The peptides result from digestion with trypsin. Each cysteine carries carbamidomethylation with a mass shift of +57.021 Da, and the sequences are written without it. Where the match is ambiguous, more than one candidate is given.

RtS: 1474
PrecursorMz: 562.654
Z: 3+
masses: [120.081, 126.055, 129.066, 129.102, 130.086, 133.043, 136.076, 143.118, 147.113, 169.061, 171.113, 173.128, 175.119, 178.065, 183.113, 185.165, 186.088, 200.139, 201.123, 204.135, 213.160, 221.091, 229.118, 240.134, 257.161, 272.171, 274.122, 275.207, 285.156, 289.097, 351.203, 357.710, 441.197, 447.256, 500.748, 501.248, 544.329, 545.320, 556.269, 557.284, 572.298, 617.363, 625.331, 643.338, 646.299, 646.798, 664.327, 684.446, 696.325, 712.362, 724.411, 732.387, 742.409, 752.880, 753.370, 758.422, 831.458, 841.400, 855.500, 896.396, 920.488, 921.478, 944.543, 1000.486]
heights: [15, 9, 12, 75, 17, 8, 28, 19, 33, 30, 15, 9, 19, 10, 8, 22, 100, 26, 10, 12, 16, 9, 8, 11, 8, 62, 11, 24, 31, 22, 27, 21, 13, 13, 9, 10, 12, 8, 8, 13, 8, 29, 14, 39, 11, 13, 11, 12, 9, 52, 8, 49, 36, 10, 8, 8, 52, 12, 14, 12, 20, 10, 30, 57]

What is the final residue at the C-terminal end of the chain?
The residue is lysine (K).

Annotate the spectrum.
y_1-H2O: 129.102
y_1-NH3: 130.086
a_2: 143.118
y_1: 147.113
b_2: 171.113
y_2: 275.207
y_4: 447.256
y_6: 617.363
b_6-H2O: 625.331
b_6: 643.338
y_7: 732.387
b_7: 742.409
y_14 2+: 758.422
y_8: 831.458
b_8: 855.500
y_9: 944.543

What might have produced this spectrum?
VAKENTVIVDGLGDKK - 99%

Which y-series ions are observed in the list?
y1, y2, y4, y6, y7, y8, y9 and y14.

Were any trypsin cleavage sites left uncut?
Cleavage did not occur after K3 and K15; the total is 2.